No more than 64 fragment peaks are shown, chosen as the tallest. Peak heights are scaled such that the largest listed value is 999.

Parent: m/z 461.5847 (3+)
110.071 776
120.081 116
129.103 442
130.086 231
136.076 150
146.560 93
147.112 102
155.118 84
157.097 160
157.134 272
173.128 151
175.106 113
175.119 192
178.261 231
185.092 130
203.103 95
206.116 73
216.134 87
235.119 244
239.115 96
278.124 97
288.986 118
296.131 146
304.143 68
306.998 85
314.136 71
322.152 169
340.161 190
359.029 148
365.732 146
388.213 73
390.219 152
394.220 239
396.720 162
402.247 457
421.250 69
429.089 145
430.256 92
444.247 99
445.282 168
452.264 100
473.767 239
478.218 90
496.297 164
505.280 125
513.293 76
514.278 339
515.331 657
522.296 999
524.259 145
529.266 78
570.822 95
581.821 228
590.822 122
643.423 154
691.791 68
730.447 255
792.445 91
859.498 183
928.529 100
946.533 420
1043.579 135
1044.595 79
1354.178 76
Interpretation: TTHPSESKINLR 99%
Modified residues: none
Calculated monoisotopic mass: 1381.7314 Da
Share of listed intensity explained: 57%
Backbone bonds with an ion: 9 of 11
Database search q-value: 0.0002
Protein: DNA-directed RNA polymerases I and III subunit RPAC2 (POLR1D, P0DPB6)
Peak identities:
* 175.12 = y1
* 402.25 = y3
* 515.33 = y4
* 643.42 = y5
* 730.45 = y6
* 365.73 = y6^2
* 859.50 = y7
* 430.26 = y7^2
* 946.53 = y8
* 473.77 = y8^2
* 1043.58 = y9
* 522.30 = y9^2
* 590.82 = y10^2
* 394.22 = y10^3
* 203.10 = b2
* 340.16 = b3
* 421.25 = y7-H2O^2
* 928.53 = y8-H2O
* 513.29 = y9-H2O^2
* 581.82 = y10-H2O^2
* 185.09 = b2-H2O
* 322.15 = b3-H2O
* 175.11 = a2
* 216.13 = internal SK
* 235.12 = internal HP
* 239.12 = internal TH
* 314.14 = internal PSE
* 110.07 = imm H

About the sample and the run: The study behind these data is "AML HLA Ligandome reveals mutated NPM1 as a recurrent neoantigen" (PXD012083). Derived from Homo sapiens. Sample details: clinical group: acute myeloid leukemia; extract: HLA-bound peptides (immunoprecipitation). Prep note: protease digestion skipped. Ions fragmented via HCD.